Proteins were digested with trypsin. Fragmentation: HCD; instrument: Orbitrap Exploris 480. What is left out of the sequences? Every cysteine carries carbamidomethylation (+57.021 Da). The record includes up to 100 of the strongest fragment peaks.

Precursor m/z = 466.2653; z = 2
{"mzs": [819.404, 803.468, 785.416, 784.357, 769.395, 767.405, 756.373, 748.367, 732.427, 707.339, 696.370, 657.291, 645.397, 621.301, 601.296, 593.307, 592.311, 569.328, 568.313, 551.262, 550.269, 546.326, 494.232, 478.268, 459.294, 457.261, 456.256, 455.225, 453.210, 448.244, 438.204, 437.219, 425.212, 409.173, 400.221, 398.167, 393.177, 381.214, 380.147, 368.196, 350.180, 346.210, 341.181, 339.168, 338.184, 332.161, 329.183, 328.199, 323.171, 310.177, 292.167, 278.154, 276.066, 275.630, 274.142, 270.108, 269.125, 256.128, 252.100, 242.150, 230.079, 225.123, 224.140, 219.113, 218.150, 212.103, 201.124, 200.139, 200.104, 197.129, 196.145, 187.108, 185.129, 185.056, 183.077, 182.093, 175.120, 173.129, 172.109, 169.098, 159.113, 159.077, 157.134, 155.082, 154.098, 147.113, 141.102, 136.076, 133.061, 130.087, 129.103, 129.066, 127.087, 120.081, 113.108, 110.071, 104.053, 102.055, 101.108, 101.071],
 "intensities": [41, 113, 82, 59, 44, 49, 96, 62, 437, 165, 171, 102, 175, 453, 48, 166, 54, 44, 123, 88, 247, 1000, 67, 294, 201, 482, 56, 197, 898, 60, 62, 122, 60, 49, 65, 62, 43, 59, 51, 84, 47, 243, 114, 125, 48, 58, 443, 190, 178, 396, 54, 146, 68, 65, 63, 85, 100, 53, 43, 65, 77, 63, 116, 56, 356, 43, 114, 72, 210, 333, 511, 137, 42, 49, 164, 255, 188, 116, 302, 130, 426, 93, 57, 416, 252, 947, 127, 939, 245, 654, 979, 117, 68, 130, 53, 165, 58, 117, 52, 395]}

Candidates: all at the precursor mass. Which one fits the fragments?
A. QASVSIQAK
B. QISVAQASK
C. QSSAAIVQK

QASVSIQAK, listed as A.

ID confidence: confident, 99%
Fragment assignments:
a1 101.071
immonium K 101.108
y1-H2O 129.103
y1-NH3 130.087
y1 147.113
a2 172.109
b2-H2O 182.093
b2-NH3 183.077
b2 200.104
y2-H2O 200.139
y2-NH3 201.124
y2 218.150
internal-SVS-H2O 256.128
b3-H2O 269.125
b3-NH3 270.108
internal-SVS 274.142
y3-H2O 328.199
y3-NH3 329.183
y3 346.210
b4-H2O 368.196
internal-SIQA 400.221
b5-H2O 455.225
parent-H2O^2 457.261
y4 459.294
y5 546.326
b6-H2O 568.313
y6 645.397
b7-H2O 696.370
y7 732.427
b8-H2O 767.405
b8 785.416
y8 803.468